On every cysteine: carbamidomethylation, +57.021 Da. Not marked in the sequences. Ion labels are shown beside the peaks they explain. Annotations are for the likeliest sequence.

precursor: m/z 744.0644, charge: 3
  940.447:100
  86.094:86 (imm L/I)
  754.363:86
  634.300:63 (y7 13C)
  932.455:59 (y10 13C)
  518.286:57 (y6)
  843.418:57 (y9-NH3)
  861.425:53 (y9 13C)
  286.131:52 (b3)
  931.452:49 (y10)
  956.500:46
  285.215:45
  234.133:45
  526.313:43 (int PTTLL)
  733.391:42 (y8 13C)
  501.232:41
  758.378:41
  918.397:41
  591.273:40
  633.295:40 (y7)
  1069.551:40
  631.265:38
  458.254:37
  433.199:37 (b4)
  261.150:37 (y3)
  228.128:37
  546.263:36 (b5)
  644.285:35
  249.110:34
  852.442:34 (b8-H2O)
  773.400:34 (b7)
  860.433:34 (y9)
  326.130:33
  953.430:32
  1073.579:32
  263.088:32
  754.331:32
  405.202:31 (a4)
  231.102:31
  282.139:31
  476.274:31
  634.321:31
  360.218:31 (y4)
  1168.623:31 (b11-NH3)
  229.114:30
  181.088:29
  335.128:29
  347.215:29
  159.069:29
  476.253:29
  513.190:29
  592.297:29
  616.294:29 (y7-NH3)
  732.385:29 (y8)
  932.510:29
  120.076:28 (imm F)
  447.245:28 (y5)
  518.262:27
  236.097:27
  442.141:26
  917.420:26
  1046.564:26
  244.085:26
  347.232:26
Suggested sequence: GIDFINIPTTLLAQVDASVGGK with an M+1 precursor, strong, 85%
Theoretical neutral mass: 2228.2052 Da | Share of listed intensity explained: 42% | Protein: 3-dehydroquinate synthase (aroB, P56081) | Position in protein: 111-132 | Protein's organism: Helicobacter pylori | Neutral mass: 2229.171 Da (M+1 peak) | Order taken from the database: G1-D3, N6-I7, P8-L12, G20-K22

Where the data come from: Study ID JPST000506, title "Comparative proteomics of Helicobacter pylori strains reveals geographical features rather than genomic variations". Recorded for this sample: organism: Helicobacter pylori. Peptides were generated by digestion with trypsin.